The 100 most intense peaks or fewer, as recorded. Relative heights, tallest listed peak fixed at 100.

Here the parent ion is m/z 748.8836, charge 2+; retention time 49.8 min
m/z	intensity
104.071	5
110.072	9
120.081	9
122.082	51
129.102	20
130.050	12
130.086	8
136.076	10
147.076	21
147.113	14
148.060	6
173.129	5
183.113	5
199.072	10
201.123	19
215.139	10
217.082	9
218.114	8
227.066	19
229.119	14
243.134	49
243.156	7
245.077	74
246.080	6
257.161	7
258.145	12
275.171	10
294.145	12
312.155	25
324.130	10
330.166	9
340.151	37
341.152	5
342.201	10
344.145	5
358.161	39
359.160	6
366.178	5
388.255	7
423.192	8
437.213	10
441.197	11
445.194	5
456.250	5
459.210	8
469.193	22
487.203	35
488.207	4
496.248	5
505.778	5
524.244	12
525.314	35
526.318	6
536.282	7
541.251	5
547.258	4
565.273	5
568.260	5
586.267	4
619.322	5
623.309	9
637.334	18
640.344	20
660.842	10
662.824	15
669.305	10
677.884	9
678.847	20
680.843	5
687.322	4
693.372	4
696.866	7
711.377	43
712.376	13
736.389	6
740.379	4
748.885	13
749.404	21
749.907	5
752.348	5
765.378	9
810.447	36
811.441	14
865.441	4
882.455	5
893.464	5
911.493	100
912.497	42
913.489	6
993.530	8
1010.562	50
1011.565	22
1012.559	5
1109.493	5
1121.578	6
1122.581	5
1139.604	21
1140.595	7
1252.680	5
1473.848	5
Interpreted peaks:
147.113 y1+
275.171 y2+
388.255 y3+
525.314 y4+
640.344 y5+
711.377 y6+
810.447 y7+
911.493 y8+
456.250 y8++
1010.562 y9+
1139.604 y10+
1252.680 y11+
245.077 b2+
358.161 b3+
487.203 b4+
586.267 b5+
687.322 b6+
129.102 y1-H2O+
130.086 y1-NH3+
257.161 y2-H2O+
258.145 y2-NH3+
623.309 y5-NH3+
693.372 y6-H2O+
993.530 y9-NH3+
227.066 b2-H2O+
340.151 b3-H2O+
469.193 b4-H2O+
568.260 b5-H2O+
669.305 b6-H2O+
217.082 a2+
330.166 a3+
459.210 a4+
748.885 prec++
173.129 internal VT-CO
183.113 internal VT-H2O
201.123 internal VT
215.139 internal LE-CO
229.119 internal DL
243.134 internal LE
324.130 internal ADH
342.201 internal LEV
366.178 internal DHI
437.213 internal ADHI
110.072 imm. H
246.080 b2+ isotope
341.152 b3-H2O+ isotope
488.207 b4+ isotope
526.318 y4+ isotope
712.376 y6+ isotope
912.497 y8+ isotope
1011.565 y9+ isotope
Suggested sequence: EDLEVTVADHIQK
ID confidence: 0.99
Runners-up: none
PTMs: none; Molecular formula: C64H105N17O24; Share of listed intensity explained: 67%; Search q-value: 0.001; Protein match: Coatomer subunit gamma-1 (COPG1, Q9Y678); Location: 754-766; Measured neutral mass: 1495.753 Da

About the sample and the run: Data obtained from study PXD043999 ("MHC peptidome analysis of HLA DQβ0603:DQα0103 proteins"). Biological source: Homo sapiens. Sample details: material: EBV-transformed B cell line, HLA-DQ peptidome. The samples were not digested with a protease. The mass spectrometer used was Q Exactive, with HCD as the fragmentation method.